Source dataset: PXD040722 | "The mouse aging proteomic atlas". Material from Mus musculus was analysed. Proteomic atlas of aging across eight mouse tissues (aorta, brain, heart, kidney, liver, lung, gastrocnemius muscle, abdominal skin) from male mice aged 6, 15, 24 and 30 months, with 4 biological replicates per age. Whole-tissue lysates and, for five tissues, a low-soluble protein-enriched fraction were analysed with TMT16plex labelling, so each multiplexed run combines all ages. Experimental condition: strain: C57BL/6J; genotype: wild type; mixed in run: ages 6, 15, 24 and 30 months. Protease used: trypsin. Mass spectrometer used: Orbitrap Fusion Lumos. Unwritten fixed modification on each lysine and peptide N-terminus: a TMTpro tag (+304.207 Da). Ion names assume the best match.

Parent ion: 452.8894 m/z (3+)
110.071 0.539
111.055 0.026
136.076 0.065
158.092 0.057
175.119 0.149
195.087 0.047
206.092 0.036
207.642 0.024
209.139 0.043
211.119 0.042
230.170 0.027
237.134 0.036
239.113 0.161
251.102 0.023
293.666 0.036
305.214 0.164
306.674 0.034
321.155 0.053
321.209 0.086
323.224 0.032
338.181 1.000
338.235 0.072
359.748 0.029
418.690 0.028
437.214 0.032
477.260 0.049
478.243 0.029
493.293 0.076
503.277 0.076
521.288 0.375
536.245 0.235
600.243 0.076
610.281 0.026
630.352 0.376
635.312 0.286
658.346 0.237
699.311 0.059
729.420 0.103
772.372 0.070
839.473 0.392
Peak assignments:
ion	m/z
immonium H	110.071
immonium Y	136.076
y1-NH3+	158.092
y1+	175.119
int HV-CO	209.139
int TH-CO	211.119
int HV	237.134
int TH	239.113
intact tag	305.214
y2-NH3+	321.155
y2+	338.181
y6++	418.690
a2+	493.293
b2-H2O+	503.277
b2+	521.288
y4-CH4SO+	536.245
y4+	600.243
a3+	630.352
y5-CH4SO+	635.312
b3+	658.346
y5+	699.311
y6-CH4SO+	772.372
Likeliest peptide: DTHVM(+15.99)DYR - almost certain
Error: -0.1 ppm; Matched intensity: 79%; Bonds covered: 5 of 7; Organism: Mus musculus